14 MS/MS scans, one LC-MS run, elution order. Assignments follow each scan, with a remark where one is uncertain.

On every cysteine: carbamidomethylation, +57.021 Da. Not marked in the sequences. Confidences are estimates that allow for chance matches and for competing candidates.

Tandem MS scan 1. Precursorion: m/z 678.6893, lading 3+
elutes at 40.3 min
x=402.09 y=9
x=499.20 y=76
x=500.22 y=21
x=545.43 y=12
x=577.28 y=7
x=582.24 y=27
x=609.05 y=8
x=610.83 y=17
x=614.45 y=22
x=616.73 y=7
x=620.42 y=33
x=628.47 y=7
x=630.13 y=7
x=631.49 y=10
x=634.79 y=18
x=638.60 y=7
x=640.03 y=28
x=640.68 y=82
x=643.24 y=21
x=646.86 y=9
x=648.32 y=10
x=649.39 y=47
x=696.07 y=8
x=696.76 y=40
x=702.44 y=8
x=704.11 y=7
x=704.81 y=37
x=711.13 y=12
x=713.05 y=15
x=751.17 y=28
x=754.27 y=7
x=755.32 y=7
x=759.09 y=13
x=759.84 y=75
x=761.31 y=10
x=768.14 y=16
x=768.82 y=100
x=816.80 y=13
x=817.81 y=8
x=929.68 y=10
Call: DRKIRCVYSTKQPPQSA
Certainty: very likely
Peak labels:
x=402.09 y=9 "y4"
x=499.20 y=76 "y5"
x=500.22 y=21 "y5 isotope"
x=545.43 y=12 "?"
x=577.28 y=7 "?"
x=582.24 y=27 "?"
x=609.05 y=8 "?"
x=610.83 y=17 "?"
x=614.45 y=22 "?"
x=616.73 y=7 "?"
x=620.42 y=33 "b15+++"
x=628.47 y=7 "?"
x=630.13 y=7 "?"
x=631.49 y=10 "b10-H2O++"
x=634.79 y=18 "?"
x=638.60 y=7 "?"
x=640.03 y=28 "?"
x=640.68 y=82 "b10++ or y16+++"
x=643.24 y=21 "?"
x=646.86 y=9 "?"
x=648.32 y=10 "?"
x=649.39 y=47 "b16+++"
x=696.07 y=8 "?"
x=696.76 y=40 "?"
x=702.44 y=8 "?"
x=704.11 y=7 "?"
x=704.81 y=37 "b11++"
x=711.13 y=12 "?"
x=713.05 y=15 "?"
x=751.17 y=28 "?"
x=754.27 y=7 "?"
x=755.32 y=7 "y7"
x=759.09 y=13 "?"
x=759.84 y=75 "?"
x=761.31 y=10 "y13++"
x=768.14 y=16 "?"
x=768.82 y=100 "b12++"
x=816.80 y=13 "b13++"
x=817.81 y=8 "?"
x=929.68 y=10 "b15++"

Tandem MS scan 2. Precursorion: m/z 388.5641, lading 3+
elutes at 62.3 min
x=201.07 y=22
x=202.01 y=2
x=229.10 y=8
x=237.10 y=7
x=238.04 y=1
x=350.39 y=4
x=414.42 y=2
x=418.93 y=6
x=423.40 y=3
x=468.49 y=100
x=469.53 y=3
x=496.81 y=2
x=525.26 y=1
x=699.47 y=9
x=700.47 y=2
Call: DIVHPAAKTLV
Certainty: very likely
Peak labels:
x=201.07 y=22 "a2"
x=202.01 y=2 "?"
x=229.10 y=8 "b2"
x=237.10 y=7 "?"
x=238.04 y=1 "?"
x=350.39 y=4 "?"
x=414.42 y=2 "?"
x=418.93 y=6 "y8++"
x=423.40 y=3 "?"
x=468.49 y=100 "y9++"
x=469.53 y=3 "?"
x=496.81 y=2 "?"
x=525.26 y=1 "?"
x=699.47 y=9 "y7"
x=700.47 y=2 "y7 isotope"

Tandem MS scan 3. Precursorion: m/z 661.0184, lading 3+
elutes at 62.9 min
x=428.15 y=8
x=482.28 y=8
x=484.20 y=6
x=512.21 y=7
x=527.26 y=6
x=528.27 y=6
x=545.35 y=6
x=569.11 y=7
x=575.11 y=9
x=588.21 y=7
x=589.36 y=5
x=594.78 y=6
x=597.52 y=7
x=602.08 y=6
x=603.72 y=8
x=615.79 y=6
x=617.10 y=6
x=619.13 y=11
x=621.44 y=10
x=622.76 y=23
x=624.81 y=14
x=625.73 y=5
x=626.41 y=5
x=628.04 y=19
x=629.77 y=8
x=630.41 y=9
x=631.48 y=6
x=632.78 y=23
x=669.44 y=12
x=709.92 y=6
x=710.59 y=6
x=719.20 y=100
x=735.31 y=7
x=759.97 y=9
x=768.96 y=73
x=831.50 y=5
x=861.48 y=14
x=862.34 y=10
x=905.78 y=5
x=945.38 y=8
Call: DGSWVVTYKGTKAGSPISK
Certainty: very likely
Peak labels:
x=428.15 y=8 "b4-H2O"
x=482.28 y=8 "?"
x=484.20 y=6 "?"
x=512.21 y=7 "?"
x=527.26 y=6 "b5-H2O"
x=528.27 y=6 "?"
x=545.35 y=6 "b5"
x=569.11 y=7 "?"
x=575.11 y=9 "?"
x=588.21 y=7 "y6"
x=589.36 y=5 "?"
x=594.78 y=6 "?"
x=597.52 y=7 "?"
x=602.08 y=6 "?"
x=603.72 y=8 "y17+++"
x=615.79 y=6 "?"
x=617.10 y=6 "?"
x=619.13 y=11 "y12++"
x=621.44 y=10 "?"
x=622.76 y=23 "y18+++"
x=624.81 y=14 "?"
x=625.73 y=5 "?"
x=626.41 y=5 "?"
x=628.04 y=19 "?"
x=629.77 y=8 "?"
x=630.41 y=9 "?"
x=631.48 y=6 "?"
x=632.78 y=23 "?"
x=669.44 y=12 "y13++"
x=709.92 y=6 "?"
x=710.59 y=6 "?"
x=719.20 y=100 "y14++"
x=735.31 y=7 "?"
x=759.97 y=9 "?"
x=768.96 y=73 "?"
x=831.50 y=5 "?"
x=861.48 y=14 "y16++"
x=862.34 y=10 "?"
x=905.78 y=5 "?"
x=945.38 y=8 "?"

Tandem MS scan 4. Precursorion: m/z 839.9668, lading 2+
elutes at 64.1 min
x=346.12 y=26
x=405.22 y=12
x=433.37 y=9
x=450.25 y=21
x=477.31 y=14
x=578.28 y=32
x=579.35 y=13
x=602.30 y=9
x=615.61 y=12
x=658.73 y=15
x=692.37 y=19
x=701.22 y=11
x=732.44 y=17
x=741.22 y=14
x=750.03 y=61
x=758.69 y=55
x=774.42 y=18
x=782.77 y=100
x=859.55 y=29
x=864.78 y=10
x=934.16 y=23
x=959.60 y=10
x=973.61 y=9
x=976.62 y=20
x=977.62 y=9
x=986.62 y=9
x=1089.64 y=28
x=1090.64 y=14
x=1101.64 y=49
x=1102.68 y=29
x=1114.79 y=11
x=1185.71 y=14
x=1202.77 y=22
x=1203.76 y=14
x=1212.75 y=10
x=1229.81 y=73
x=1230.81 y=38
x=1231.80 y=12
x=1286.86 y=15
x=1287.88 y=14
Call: DTFIILRGGKKGPNY
Certainty: near certain
Peak labels:
x=346.12 y=26 "b3-H2O"
x=405.22 y=12 "?"
x=433.37 y=9 "?"
x=450.25 y=21 "y4"
x=477.31 y=14 "b4"
x=578.28 y=32 "y5"
x=579.35 y=13 "y5 isotope"
x=602.30 y=9 "?"
x=615.61 y=12 "b11++"
x=658.73 y=15 "y12++"
x=692.37 y=19 "?"
x=701.22 y=11 "?"
x=732.44 y=17 "?"
x=741.22 y=14 "?"
x=750.03 y=61 "?"
x=758.69 y=55 "?"
x=774.42 y=18 "?"
x=782.77 y=100 "y14++"
x=859.55 y=29 "b7"
x=864.78 y=10 "?"
x=934.16 y=23 "?"
x=959.60 y=10 "y9-NH3"
x=973.61 y=9 "b9"
x=976.62 y=20 "y9"
x=977.62 y=9 "y9 isotope"
x=986.62 y=9 "?"
x=1089.64 y=28 "y10"
x=1090.64 y=14 "y10 isotope"
x=1101.64 y=49 "b10"
x=1102.68 y=29 "b10 isotope"
x=1114.79 y=11 "?"
x=1185.71 y=14 "y11-NH3"
x=1202.77 y=22 "y11"
x=1203.76 y=14 "y11 isotope"
x=1212.75 y=10 "b11-NH3"
x=1229.81 y=73 "b11"
x=1230.81 y=38 "b11 isotope"
x=1231.80 y=12 "?"
x=1286.86 y=15 "b12"
x=1287.88 y=14 "b12 isotope"

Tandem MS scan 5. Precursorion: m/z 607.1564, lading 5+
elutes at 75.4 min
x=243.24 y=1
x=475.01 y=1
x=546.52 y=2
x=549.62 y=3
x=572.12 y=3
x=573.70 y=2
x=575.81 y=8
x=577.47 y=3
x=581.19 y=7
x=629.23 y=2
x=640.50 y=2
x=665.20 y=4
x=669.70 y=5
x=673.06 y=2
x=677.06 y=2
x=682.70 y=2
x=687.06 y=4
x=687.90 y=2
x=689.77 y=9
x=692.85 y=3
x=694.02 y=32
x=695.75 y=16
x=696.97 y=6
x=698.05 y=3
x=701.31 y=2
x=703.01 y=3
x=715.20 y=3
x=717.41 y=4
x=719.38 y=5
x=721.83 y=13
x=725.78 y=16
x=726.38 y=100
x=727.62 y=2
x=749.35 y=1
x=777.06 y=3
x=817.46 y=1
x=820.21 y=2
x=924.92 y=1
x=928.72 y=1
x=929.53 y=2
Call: DELLKKKVKELTAMKKTVPFKSEVEL
Certainty: very likely
Peak labels:
x=243.24 y=1 "?"
x=475.01 y=1 "?"
x=546.52 y=2 "?"
x=549.62 y=3 "?"
x=572.12 y=3 "?"
x=573.70 y=2 "?"
x=575.81 y=8 "?"
x=577.47 y=3 "?"
x=581.19 y=7 "b5-H2O"
x=629.23 y=2 "?"
x=640.50 y=2 "?"
x=665.20 y=4 "?"
x=669.70 y=5 "?"
x=673.06 y=2 "?"
x=677.06 y=2 "?"
x=682.70 y=2 "?"
x=687.06 y=4 "?"
x=687.90 y=2 "?"
x=689.77 y=9 "b18-H2O+++ or b18-NH3+++"
x=692.85 y=3 "?"
x=694.02 y=32 "?"
x=695.75 y=16 "b18+++"
x=696.97 y=6 "?"
x=698.05 y=3 "?"
x=701.31 y=2 "?"
x=703.01 y=3 "y12++"
x=715.20 y=3 "?"
x=717.41 y=4 "?"
x=719.38 y=5 "?"
x=721.83 y=13 "b19-H2O+++"
x=725.78 y=16 "?"
x=726.38 y=100 "y19+++"
x=727.62 y=2 "?"
x=749.35 y=1 "?"
x=777.06 y=3 "?"
x=817.46 y=1 "?"
x=820.21 y=2 "?"
x=924.92 y=1 "?"
x=928.72 y=1 "?"
x=929.53 y=2 "?"

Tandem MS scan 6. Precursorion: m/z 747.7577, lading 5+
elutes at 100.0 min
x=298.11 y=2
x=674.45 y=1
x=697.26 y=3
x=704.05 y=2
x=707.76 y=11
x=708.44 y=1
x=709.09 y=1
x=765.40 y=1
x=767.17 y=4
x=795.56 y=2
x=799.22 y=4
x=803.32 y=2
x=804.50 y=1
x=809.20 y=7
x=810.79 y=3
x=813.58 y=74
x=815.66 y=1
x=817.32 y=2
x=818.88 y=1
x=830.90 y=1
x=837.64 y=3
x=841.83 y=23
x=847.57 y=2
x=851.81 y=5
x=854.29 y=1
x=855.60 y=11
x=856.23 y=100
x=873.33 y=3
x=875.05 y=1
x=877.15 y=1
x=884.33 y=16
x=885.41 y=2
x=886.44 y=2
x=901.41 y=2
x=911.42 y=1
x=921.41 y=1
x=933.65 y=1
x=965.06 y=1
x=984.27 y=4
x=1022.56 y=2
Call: DSIGLGEDGPTHQPIETFAHFRAMPNINCWRPA
Certainty: toss-up
Peak labels:
x=298.11 y=2 "?"
x=674.45 y=1 "?"
x=697.26 y=3 "y17+++"
x=704.05 y=2 "?"
x=707.76 y=11 "?"
x=708.44 y=1 "?"
x=709.09 y=1 "?"
x=765.40 y=1 "?"
x=767.17 y=4 "?"
x=795.56 y=2 "?"
x=799.22 y=4 "?"
x=803.32 y=2 "?"
x=804.50 y=1 "?"
x=809.20 y=7 "?"
x=810.79 y=3 "?"
x=813.58 y=74 "?"
x=815.66 y=1 "?"
x=817.32 y=2 "?"
x=818.88 y=1 "?"
x=830.90 y=1 "?"
x=837.64 y=3 "?"
x=841.83 y=23 "?"
x=847.57 y=2 "?"
x=851.81 y=5 "?"
x=854.29 y=1 "?"
x=855.60 y=11 "?"
x=856.23 y=100 "?"
x=873.33 y=3 "?"
x=875.05 y=1 "?"
x=877.15 y=1 "?"
x=884.33 y=16 "?"
x=885.41 y=2 "?"
x=886.44 y=2 "?"
x=901.41 y=2 "?"
x=911.42 y=1 "?"
x=921.41 y=1 "?"
x=933.65 y=1 "?"
x=965.06 y=1 "?"
x=984.27 y=4 "?"
x=1022.56 y=2 "?"

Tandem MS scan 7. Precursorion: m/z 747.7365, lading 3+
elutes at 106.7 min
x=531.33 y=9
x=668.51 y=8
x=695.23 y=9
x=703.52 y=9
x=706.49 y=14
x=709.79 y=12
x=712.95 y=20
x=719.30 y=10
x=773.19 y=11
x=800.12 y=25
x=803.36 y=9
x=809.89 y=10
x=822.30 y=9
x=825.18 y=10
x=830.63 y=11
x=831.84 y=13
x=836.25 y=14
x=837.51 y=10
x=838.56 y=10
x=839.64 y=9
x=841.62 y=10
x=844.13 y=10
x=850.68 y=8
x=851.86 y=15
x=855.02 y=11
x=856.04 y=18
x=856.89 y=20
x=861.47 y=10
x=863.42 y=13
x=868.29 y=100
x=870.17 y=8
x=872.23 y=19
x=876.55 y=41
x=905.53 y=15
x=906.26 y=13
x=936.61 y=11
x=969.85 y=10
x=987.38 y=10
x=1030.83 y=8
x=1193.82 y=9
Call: DTSKVISSMVSGIVARVNKYS
Certainty: very likely
Peak labels:
x=531.33 y=9 "b5"
x=668.51 y=8 "?"
x=695.23 y=9 "?"
x=703.52 y=9 "?"
x=706.49 y=14 "?"
x=709.79 y=12 "?"
x=712.95 y=20 "?"
x=719.30 y=10 "?"
x=773.19 y=11 "?"
x=800.12 y=25 "?"
x=803.36 y=9 "?"
x=809.89 y=10 "?"
x=822.30 y=9 "?"
x=825.18 y=10 "?"
x=830.63 y=11 "?"
x=831.84 y=13 "?"
x=836.25 y=14 "?"
x=837.51 y=10 "y7"
x=838.56 y=10 "?"
x=839.64 y=9 "?"
x=841.62 y=10 "?"
x=844.13 y=10 "?"
x=850.68 y=8 "?"
x=851.86 y=15 "?"
x=855.02 y=11 "?"
x=856.04 y=18 "y16++"
x=856.89 y=20 "?"
x=861.47 y=10 "?"
x=863.42 y=13 "?"
x=868.29 y=100 "?"
x=870.17 y=8 "?"
x=872.23 y=19 "?"
x=876.55 y=41 "?"
x=905.53 y=15 "y17++"
x=906.26 y=13 "?"
x=936.61 y=11 "y8"
x=969.85 y=10 "y18++"
x=987.38 y=10 "b19++"
x=1030.83 y=8 "?"
x=1193.82 y=9 "y11"

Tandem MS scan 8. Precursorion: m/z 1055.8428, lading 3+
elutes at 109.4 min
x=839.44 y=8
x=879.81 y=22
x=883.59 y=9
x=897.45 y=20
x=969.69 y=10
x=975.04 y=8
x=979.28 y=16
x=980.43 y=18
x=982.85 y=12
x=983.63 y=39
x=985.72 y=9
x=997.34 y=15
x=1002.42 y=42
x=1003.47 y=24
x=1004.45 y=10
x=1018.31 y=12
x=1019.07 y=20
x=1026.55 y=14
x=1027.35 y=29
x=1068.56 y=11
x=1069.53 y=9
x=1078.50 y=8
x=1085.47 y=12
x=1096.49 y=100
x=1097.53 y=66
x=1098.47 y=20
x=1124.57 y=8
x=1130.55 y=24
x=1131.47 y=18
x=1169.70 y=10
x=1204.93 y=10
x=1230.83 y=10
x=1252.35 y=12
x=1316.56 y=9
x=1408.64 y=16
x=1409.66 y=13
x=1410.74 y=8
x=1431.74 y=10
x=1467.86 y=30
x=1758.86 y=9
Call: DAEHALSSWVPSQPAVNFVKPQIEDDAQS
Certainty: very likely
Peak labels:
x=839.44 y=8 "?"
x=879.81 y=22 "y16++"
x=883.59 y=9 "?"
x=897.45 y=20 "?"
x=969.69 y=10 "?"
x=975.04 y=8 "?"
x=979.28 y=16 "?"
x=980.43 y=18 "?"
x=982.85 y=12 "?"
x=983.63 y=39 "?"
x=985.72 y=9 "?"
x=997.34 y=15 "b9"
x=1002.42 y=42 "y9"
x=1003.47 y=24 "y9 isotope"
x=1004.45 y=10 "?"
x=1018.31 y=12 "?"
x=1019.07 y=20 "?"
x=1026.55 y=14 "y19-H2O++"
x=1027.35 y=29 "?"
x=1068.56 y=11 "?"
x=1069.53 y=9 "?"
x=1078.50 y=8 "b10-H2O"
x=1085.47 y=12 "y20++"
x=1096.49 y=100 "b10"
x=1097.53 y=66 "b10 isotope"
x=1098.47 y=20 "?"
x=1124.57 y=8 "?"
x=1130.55 y=24 "y10"
x=1131.47 y=18 "y10 isotope"
x=1169.70 y=10 "?"
x=1204.93 y=10 "?"
x=1230.83 y=10 "?"
x=1252.35 y=12 "?"
x=1316.56 y=9 "b24++"
x=1408.64 y=16 "b13"
x=1409.66 y=13 "b13 isotope"
x=1410.74 y=8 "?"
x=1431.74 y=10 "?"
x=1467.86 y=30 "?"
x=1758.86 y=9 "?"

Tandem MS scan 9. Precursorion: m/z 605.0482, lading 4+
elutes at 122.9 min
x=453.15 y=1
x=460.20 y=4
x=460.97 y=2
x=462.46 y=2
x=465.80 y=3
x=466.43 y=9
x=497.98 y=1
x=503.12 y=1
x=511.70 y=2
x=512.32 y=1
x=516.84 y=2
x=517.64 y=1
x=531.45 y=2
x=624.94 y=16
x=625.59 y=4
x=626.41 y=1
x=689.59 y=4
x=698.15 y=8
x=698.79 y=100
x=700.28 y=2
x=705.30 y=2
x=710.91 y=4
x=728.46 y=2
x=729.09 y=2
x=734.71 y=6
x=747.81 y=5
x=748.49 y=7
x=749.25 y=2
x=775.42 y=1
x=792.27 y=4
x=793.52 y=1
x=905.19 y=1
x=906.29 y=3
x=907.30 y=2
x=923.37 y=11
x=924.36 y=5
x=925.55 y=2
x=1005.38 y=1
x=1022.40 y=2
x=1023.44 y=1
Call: DTANEFNMVFSEIPLRLFHH
Certainty: very likely
Peak labels:
x=453.15 y=1 "?"
x=460.20 y=4 "?"
x=460.97 y=2 "?"
x=462.46 y=2 "?"
x=465.80 y=3 "?"
x=466.43 y=9 "?"
x=497.98 y=1 "?"
x=503.12 y=1 "?"
x=511.70 y=2 "?"
x=512.32 y=1 "?"
x=516.84 y=2 "?"
x=517.64 y=1 "?"
x=531.45 y=2 "?"
x=624.94 y=16 "y10++"
x=625.59 y=4 "?"
x=626.41 y=1 "?"
x=689.59 y=4 "?"
x=698.15 y=8 "?"
x=698.79 y=100 "y11++"
x=700.28 y=2 "?"
x=705.30 y=2 "?"
x=710.91 y=4 "y17+++"
x=728.46 y=2 "?"
x=729.09 y=2 "?"
x=734.71 y=6 "?"
x=747.81 y=5 "y12++"
x=748.49 y=7 "?"
x=749.25 y=2 "?"
x=775.42 y=1 "?"
x=792.27 y=4 "b7"
x=793.52 y=1 "?"
x=905.19 y=1 "?"
x=906.29 y=3 "b8-NH3"
x=907.30 y=2 "b8-NH3 isotope"
x=923.37 y=11 "b8"
x=924.36 y=5 "b8 isotope"
x=925.55 y=2 "?"
x=1005.38 y=1 "?"
x=1022.40 y=2 "?"
x=1023.44 y=1 "?"

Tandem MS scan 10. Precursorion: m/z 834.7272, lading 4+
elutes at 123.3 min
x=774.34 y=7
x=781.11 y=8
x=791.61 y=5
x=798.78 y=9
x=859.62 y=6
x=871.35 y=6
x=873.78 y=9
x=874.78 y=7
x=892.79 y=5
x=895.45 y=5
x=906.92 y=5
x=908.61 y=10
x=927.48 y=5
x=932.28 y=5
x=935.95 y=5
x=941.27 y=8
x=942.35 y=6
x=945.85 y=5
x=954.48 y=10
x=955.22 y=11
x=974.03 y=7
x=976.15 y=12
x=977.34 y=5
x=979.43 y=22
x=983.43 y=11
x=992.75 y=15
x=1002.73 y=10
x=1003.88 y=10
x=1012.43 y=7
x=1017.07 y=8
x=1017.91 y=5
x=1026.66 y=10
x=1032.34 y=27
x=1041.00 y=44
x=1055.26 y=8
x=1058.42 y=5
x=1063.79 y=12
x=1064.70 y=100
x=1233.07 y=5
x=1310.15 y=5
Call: DGASALVLMSAAKVKELGLKPLAKIIGWGEAAQ
Certainty: very likely
Peak labels:
x=774.34 y=7 "?"
x=781.11 y=8 "?"
x=791.61 y=5 "?"
x=798.78 y=9 "?"
x=859.62 y=6 "?"
x=871.35 y=6 "?"
x=873.78 y=9 "?"
x=874.78 y=7 "?"
x=892.79 y=5 "?"
x=895.45 y=5 "?"
x=906.92 y=5 "?"
x=908.61 y=10 "?"
x=927.48 y=5 "?"
x=932.28 y=5 "?"
x=935.95 y=5 "?"
x=941.27 y=8 "?"
x=942.35 y=6 "?"
x=945.85 y=5 "?"
x=954.48 y=10 "?"
x=955.22 y=11 "?"
x=974.03 y=7 "?"
x=976.15 y=12 "?"
x=977.34 y=5 "?"
x=979.43 y=22 "?"
x=983.43 y=11 "?"
x=992.75 y=15 "?"
x=1002.73 y=10 "y29+++ or y19-H2O++"
x=1003.88 y=10 "?"
x=1012.43 y=7 "?"
x=1017.07 y=8 "?"
x=1017.91 y=5 "?"
x=1026.66 y=10 "?"
x=1032.34 y=27 "?"
x=1041.00 y=44 "b21++"
x=1055.26 y=8 "?"
x=1058.42 y=5 "?"
x=1063.79 y=12 "?"
x=1064.70 y=100 "?"
x=1233.07 y=5 "?"
x=1310.15 y=5 "?"

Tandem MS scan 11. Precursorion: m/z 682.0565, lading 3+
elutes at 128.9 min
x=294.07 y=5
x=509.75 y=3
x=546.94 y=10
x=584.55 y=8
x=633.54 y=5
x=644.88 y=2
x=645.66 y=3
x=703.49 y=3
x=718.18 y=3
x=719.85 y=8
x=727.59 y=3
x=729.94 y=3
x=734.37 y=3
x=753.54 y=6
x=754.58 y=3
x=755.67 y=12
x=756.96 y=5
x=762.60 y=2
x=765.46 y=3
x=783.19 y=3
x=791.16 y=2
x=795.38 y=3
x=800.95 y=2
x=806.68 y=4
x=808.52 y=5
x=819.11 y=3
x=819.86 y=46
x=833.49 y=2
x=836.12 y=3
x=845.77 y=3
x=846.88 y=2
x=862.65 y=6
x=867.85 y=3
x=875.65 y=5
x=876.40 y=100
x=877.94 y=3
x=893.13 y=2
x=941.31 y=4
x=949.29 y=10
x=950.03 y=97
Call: DIKRIERTIAELAQLFQ
Certainty: very likely
Peak labels:
x=294.07 y=5 "?"
x=509.75 y=3 "?"
x=546.94 y=10 "b14+++"
x=584.55 y=8 "?"
x=633.54 y=5 "?"
x=644.88 y=2 "?"
x=645.66 y=3 "y11++"
x=703.49 y=3 "?"
x=718.18 y=3 "?"
x=719.85 y=8 "?"
x=727.59 y=3 "?"
x=729.94 y=3 "?"
x=734.37 y=3 "?"
x=753.54 y=6 "?"
x=754.58 y=3 "?"
x=755.67 y=12 "b6 or b13++"
x=756.96 y=5 "?"
x=762.60 y=2 "?"
x=765.46 y=3 "?"
x=783.19 y=3 "?"
x=791.16 y=2 "?"
x=795.38 y=3 "?"
x=800.95 y=2 "?"
x=806.68 y=4 "?"
x=808.52 y=5 "?"
x=819.11 y=3 "?"
x=819.86 y=46 "b14++"
x=833.49 y=2 "?"
x=836.12 y=3 "?"
x=845.77 y=3 "?"
x=846.88 y=2 "?"
x=862.65 y=6 "?"
x=867.85 y=3 "?"
x=875.65 y=5 "?"
x=876.40 y=100 "b15++"
x=877.94 y=3 "?"
x=893.13 y=2 "?"
x=941.31 y=4 "?"
x=949.29 y=10 "?"
x=950.03 y=97 "b16++"

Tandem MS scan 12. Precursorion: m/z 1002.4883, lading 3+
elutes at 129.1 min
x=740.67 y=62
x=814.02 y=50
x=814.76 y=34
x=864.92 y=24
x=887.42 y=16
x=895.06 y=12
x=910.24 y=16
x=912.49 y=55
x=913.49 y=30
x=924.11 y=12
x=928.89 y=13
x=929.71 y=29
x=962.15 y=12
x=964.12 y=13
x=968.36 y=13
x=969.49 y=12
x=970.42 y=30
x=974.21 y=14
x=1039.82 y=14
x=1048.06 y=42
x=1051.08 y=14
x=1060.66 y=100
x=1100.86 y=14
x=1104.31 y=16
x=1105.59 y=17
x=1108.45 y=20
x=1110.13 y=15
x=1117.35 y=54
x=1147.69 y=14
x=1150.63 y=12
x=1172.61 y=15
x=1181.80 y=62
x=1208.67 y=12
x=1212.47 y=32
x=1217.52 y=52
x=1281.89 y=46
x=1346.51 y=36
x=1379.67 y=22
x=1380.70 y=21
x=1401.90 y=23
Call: DSLEEAEIVYETFPGWKVPTTGITHW
Certainty: very likely
Peak labels:
x=740.67 y=62 "y13++"
x=814.02 y=50 "y14++"
x=814.76 y=34 "?"
x=864.92 y=24 "y15++"
x=887.42 y=16 "b8"
x=895.06 y=12 "?"
x=910.24 y=16 "?"
x=912.49 y=55 "y8"
x=913.49 y=30 "y8 isotope"
x=924.11 y=12 "?"
x=928.89 y=13 "y16++"
x=929.71 y=29 "?"
x=962.15 y=12 "?"
x=964.12 y=13 "?"
x=968.36 y=13 "?"
x=969.49 y=12 "?"
x=970.42 y=30 "?"
x=974.21 y=14 "?"
x=1039.82 y=14 "?"
x=1048.06 y=42 "?"
x=1051.08 y=14 "y18-H2O++"
x=1060.66 y=100 "?"
x=1100.86 y=14 "?"
x=1104.31 y=16 "?"
x=1105.59 y=17 "?"
x=1108.45 y=20 "?"
x=1110.13 y=15 "?"
x=1117.35 y=54 "?"
x=1147.69 y=14 "?"
x=1150.63 y=12 "?"
x=1172.61 y=15 "?"
x=1181.80 y=62 "?"
x=1208.67 y=12 "?"
x=1212.47 y=32 "?"
x=1217.52 y=52 "?"
x=1281.89 y=46 "?"
x=1346.51 y=36 "?"
x=1379.67 y=22 "b12"
x=1380.70 y=21 "b12 isotope"
x=1401.90 y=23 "?"

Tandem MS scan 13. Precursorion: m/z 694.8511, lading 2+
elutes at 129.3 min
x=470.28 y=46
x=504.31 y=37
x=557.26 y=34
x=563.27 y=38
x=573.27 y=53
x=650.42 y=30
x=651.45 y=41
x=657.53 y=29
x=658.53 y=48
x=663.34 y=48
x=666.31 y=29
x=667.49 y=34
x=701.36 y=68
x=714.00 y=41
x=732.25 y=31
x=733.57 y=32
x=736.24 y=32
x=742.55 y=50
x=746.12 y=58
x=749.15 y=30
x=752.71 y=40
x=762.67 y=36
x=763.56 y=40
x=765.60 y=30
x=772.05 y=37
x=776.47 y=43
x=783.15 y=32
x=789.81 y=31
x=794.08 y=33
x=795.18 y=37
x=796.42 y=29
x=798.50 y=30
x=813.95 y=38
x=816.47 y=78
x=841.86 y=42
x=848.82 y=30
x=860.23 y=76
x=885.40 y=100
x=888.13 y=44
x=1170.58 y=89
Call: IDDTQLQAIDGIS
Certainty: toss-up
Other candidates: DDTQLQAIDGISL (long shot)
Different peptides fit this precursor.
Peak labels for the leading candidate:
x=470.28 y=46 "?"
x=504.31 y=37 "y5"
x=557.26 y=34 "?"
x=563.27 y=38 "?"
x=573.27 y=53 "b5"
x=650.42 y=30 "?"
x=651.45 y=41 "?"
x=657.53 y=29 "?"
x=658.53 y=48 "?"
x=663.34 y=48 "?"
x=666.31 y=29 "?"
x=667.49 y=34 "?"
x=701.36 y=68 "?"
x=714.00 y=41 "?"
x=732.25 y=31 "?"
x=733.57 y=32 "?"
x=736.24 y=32 "?"
x=742.55 y=50 "?"
x=746.12 y=58 "?"
x=749.15 y=30 "?"
x=752.71 y=40 "?"
x=762.67 y=36 "?"
x=763.56 y=40 "?"
x=765.60 y=30 "?"
x=772.05 y=37 "?"
x=776.47 y=43 "?"
x=783.15 y=32 "?"
x=789.81 y=31 "?"
x=794.08 y=33 "?"
x=795.18 y=37 "?"
x=796.42 y=29 "?"
x=798.50 y=30 "?"
x=813.95 y=38 "?"
x=816.47 y=78 "y8"
x=841.86 y=42 "?"
x=848.82 y=30 "?"
x=860.23 y=76 "?"
x=885.40 y=100 "b8"
x=888.13 y=44 "?"
x=1170.58 y=89 "b11"

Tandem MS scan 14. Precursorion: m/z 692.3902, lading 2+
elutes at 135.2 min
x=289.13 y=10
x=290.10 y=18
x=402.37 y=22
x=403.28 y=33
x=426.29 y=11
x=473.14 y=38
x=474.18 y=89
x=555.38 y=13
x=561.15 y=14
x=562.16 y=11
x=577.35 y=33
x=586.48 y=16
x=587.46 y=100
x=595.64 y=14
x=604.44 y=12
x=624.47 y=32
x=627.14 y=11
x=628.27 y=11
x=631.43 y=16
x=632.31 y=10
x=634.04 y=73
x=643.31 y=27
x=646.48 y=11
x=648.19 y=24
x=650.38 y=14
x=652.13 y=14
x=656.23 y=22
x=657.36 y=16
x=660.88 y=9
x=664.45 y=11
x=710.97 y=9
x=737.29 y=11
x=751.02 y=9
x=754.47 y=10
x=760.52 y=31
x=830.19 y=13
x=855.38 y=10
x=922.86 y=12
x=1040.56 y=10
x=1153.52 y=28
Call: DPNALISTVELLV
Certainty: very likely
Peak labels:
x=289.13 y=10 "?"
x=290.10 y=18 "?"
x=402.37 y=22 "?"
x=403.28 y=33 "?"
x=426.29 y=11 "?"
x=473.14 y=38 "y4"
x=474.18 y=89 "?"
x=555.38 y=13 "?"
x=561.15 y=14 "?"
x=562.16 y=11 "?"
x=577.35 y=33 "?"
x=586.48 y=16 "?"
x=587.46 y=100 "?"
x=595.64 y=14 "?"
x=604.44 y=12 "?"
x=624.47 y=32 "b6"
x=627.14 y=11 "?"
x=628.27 y=11 "?"
x=631.43 y=16 "?"
x=632.31 y=10 "?"
x=634.04 y=73 "?"
x=643.31 y=27 "?"
x=646.48 y=11 "?"
x=648.19 y=24 "?"
x=650.38 y=14 "?"
x=652.13 y=14 "?"
x=656.23 y=22 "?"
x=657.36 y=16 "?"
x=660.88 y=9 "?"
x=664.45 y=11 "?"
x=710.97 y=9 "?"
x=737.29 y=11 "?"
x=751.02 y=9 "?"
x=754.47 y=10 "?"
x=760.52 y=31 "y7"
x=830.19 y=13 "?"
x=855.38 y=10 "?"
x=922.86 y=12 "?"
x=1040.56 y=10 "b10"
x=1153.52 y=28 "b11"

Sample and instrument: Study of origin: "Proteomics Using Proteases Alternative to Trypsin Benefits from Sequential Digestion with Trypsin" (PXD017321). The sample was sourced from Schizosaccharomyces pombe OY26. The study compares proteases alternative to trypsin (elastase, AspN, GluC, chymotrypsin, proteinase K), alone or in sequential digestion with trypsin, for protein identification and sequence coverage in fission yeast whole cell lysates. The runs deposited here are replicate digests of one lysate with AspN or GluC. The sample: strain: oy26; material: whole cell lysate; extract: in-gel digest with AspN. Proteolysis was carried out with Asp-N. For these measurements the instrument was LTQ Orbitrap Elite and fragmentation was done by CID. The fragment scans are low resolution (about ±0.5 m/z).